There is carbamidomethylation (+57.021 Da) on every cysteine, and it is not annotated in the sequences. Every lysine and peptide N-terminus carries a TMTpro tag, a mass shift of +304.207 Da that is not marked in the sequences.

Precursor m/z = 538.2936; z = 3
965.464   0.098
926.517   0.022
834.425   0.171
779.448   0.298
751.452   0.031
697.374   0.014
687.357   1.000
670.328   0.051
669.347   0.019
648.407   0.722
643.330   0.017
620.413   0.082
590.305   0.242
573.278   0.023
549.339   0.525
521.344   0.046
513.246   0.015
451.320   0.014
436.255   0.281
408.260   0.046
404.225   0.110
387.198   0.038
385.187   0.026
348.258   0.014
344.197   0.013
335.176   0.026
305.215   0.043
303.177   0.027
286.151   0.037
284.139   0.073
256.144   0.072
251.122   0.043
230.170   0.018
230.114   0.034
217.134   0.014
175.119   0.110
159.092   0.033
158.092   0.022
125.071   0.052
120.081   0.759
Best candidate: MLVMFPWTQR, probability 0.99
Modified residues: only the fixed ones | Molecular formula: C69[13C]7H118N16[15N]2O16S2 | Mass error: -0.0 ppm | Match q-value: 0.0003 | From protein: Hemoglobin subunit beta-2-like (LOC103064415, A0A9F2WLS5) | Species: Python bivittatus | Order not fixed by the main ion series: none
Labelled peaks: F immonium at 120.08 | y1-NH3 at 158.09 | W immonium at 159.09 | y1 at 175.12 | internal TQ at 230.11 | internal PW-CO at 256.14 | internal PW at 284.14 | y2-NH3 at 286.15 | y2 at 303.18 | whole tag at 305.22 | y5-H2O²⁺ at 335.18 | internal PWT at 385.19 | y3-NH3 at 387.20 | y3 at 404.23 | a1 at 408.26 | b1 at 436.26 | internal PWTQ at 513.25 | a2 at 521.34 | b2 at 549.34 | y4-NH3 at 573.28 | y4 at 590.31 | a3 at 620.41 | b3 at 648.41 | y5-H2O at 669.35 | y5-NH3 at 670.33 | y5 at 687.36 | a4 at 751.45 | b4 at 779.45 | y6 at 834.43 | b5 at 926.52 | y7 at 965.46

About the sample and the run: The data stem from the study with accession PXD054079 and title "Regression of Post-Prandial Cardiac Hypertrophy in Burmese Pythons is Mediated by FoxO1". The sample under study is from Python bivittatus. Recorded for this sample: material: heart ventricle tissue; mixed: pooled feeding timepoints (TMT multiplex). The peptides come from proteins digested with trypsin. Mass spectrometer: Q Exactive HF-X. Fragment m/z values are singly charged equivalents where a charge could be assigned, and as recorded otherwise.